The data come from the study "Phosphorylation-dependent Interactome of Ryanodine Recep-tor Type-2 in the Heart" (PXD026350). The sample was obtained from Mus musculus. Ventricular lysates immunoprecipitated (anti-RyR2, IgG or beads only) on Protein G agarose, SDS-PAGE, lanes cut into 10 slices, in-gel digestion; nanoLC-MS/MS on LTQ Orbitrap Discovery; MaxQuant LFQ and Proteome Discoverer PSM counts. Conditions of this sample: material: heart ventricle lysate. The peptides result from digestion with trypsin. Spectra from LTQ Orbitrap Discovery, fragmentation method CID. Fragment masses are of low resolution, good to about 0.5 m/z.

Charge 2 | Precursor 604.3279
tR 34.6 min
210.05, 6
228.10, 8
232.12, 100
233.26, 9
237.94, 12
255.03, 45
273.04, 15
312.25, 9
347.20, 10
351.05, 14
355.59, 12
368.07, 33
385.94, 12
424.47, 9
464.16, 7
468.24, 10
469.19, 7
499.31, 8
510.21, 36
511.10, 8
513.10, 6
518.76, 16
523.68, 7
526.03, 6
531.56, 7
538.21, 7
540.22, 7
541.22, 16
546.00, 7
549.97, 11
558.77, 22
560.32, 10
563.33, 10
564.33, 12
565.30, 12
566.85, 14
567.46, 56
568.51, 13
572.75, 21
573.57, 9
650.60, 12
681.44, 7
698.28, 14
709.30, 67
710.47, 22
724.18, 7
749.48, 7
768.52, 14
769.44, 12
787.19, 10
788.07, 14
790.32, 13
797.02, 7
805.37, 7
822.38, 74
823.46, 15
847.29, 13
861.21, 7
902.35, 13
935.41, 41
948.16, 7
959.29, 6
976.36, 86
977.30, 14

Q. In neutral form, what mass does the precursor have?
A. 1206.641 Da. Working: subtract the proton mass 1.00728 from the m/z, then multiply by 2.

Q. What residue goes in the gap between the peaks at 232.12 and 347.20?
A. For a gap of 115.08, the match is aspartate (D), with residue mass 115.03.

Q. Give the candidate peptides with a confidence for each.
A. [Carbamidomethyl]-NTILKAYDGR
Estimated confidence: very likely, 85%
Other contenders: none

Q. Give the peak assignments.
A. {"y2": 232.12, "b2-H2O": 255.03, "b2": 273.04, "y3": 347.20, "b3-H2O": 368.07, "y8^2": 468.24, "b4": 499.31, "y4": 510.21, "y4 iso1": 511.10, "y9^2": 518.76, "b6-NH3": 681.44, "b6": 698.28, "y6": 709.30, "y6 iso1": 710.47, "y7-NH3": 805.37, "y7": 822.38, "y7 iso1": 823.46, "y8": 935.41, "b8": 976.36, "b8 iso1": 977.30}